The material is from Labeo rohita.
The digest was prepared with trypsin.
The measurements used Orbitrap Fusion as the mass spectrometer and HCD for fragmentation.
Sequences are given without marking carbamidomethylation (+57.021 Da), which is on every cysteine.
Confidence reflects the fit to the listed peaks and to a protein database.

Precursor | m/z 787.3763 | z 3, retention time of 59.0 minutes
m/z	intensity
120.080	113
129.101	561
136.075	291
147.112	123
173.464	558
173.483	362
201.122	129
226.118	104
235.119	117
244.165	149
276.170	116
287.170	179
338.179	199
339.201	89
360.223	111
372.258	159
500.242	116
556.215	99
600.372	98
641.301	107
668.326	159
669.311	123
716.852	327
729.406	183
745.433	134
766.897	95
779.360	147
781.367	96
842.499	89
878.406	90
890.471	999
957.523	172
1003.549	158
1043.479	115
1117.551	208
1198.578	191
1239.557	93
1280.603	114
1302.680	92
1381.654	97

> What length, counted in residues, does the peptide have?
19 residues in total.

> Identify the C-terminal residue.
Lysine (K).

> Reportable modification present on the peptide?
No, none.

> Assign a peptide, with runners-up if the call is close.
FKDEVMQTTYCDIELDKPK (0.99)

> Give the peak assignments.
120.08  imm F
129.10  y1-18
136.08  imm Y
147.11  y1
244.17  y2
276.17  b2
372.26  y3
600.37  y5
729.41  y6
781.37  prec-18^3
842.50  y7
878.41  b7
957.52  y8
1117.55  y9
1280.60  y10
1381.65  y11

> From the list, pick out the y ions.
y1, y2, y3, y5, y6, y7, y8, y9, y10 and y11.

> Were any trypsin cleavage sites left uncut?
Missed cleavage count: 1; located after K2.

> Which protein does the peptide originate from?
Transmembrane 9 superfamily member (ROHU_013196, A0A498LA46), residues 378 to 396 (shared; other genes: 1).